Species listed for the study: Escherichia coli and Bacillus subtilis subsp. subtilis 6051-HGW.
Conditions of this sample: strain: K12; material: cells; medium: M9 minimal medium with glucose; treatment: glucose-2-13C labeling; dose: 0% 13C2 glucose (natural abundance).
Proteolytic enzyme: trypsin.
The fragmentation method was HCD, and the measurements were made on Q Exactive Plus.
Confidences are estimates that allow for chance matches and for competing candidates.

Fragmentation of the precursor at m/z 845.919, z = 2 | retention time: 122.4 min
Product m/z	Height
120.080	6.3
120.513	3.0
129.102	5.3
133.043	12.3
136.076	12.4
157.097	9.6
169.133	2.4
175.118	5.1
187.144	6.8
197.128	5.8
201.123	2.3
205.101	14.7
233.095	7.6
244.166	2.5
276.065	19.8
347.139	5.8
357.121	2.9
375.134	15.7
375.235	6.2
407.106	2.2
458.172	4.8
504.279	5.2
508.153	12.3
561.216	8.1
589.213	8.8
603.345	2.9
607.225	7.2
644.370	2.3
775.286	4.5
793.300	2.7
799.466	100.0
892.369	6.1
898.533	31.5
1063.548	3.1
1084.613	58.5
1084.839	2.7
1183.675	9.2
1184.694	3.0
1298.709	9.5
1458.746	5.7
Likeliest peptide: TMC(+57.02)DVWVPVVESLR, 99%
Chemical formula: C74H119N19O22S2
Calculated mass: 1689.8218 Da
Backbone bonds with an ion: 10 of 13
Protein: PEP-dependent dihydroxyacetone kinase, ADP-binding subunit DhaL (dhaL, P76014)
Residues: 129-142
Measured neutral mass: 1689.823 Da
Residues whose order the peaks leave open: T1-M2, P8-V9, S12-L13
Labelled peaks: immonium C(cam) 133.043, int. VP-28 169.133, y1 175.118, int. VP 197.128, int. SL 201.123, a2 205.101, b2 233.095, int. C(+57.02)D 276.065, int. C(+57.02)DV 375.134, y3 375.235, int. MC(+57.02)D 407.106, y4 504.279, b4 508.153, int. C(+57.02)DVW 561.216, b5-18 589.213, y5 603.345, b5 607.225, b6-18 775.286, b6 793.300, y7 799.466, b7 892.369, y8 898.533, y9 1084.613, y10 1183.675, y11 1298.709, y12 1458.746